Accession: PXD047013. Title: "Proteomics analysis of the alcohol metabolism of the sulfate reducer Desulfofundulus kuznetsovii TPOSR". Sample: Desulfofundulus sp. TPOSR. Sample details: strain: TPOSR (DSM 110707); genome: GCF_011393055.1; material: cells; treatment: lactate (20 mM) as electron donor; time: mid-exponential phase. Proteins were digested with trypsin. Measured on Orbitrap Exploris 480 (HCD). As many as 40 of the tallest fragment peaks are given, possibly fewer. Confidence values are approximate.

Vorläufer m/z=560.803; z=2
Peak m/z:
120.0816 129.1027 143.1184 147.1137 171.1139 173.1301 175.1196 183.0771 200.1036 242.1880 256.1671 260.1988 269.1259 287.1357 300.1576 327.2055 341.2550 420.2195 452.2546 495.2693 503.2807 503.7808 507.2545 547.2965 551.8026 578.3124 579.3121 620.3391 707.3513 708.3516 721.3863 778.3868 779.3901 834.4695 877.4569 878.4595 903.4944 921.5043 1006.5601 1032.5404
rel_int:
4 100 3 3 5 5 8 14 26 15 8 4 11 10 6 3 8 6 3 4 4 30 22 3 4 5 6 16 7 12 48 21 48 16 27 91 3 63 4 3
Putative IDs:
1) AQSITISGTSR [0.99]
Molecular formula: C45H81N15O18
Calculated monoisotopic mass: 1119.5884 Da
Share of listed intensity explained: 37%
Identified fragments:
y1: 175.1196
b2-NH3: 183.0771
b2: 200.1036
b3-H2O: 269.1259
b3: 287.1357
y4: 420.2195
y9-H2O++: 452.2546
y5: 507.2545
precursor-H2O++: 551.8026
y6: 620.3391
y7: 721.3863
y8: 834.4695
y9-H2O: 903.4944
y9: 921.5043
y10-NH3: 1032.5404
Another precursor seems to contribute: IKVAEQQFR/2 at m/z 559.82, with b2 242.1880, b3 341.2550, y5 707.3513, y6 778.3868, y7 877.4569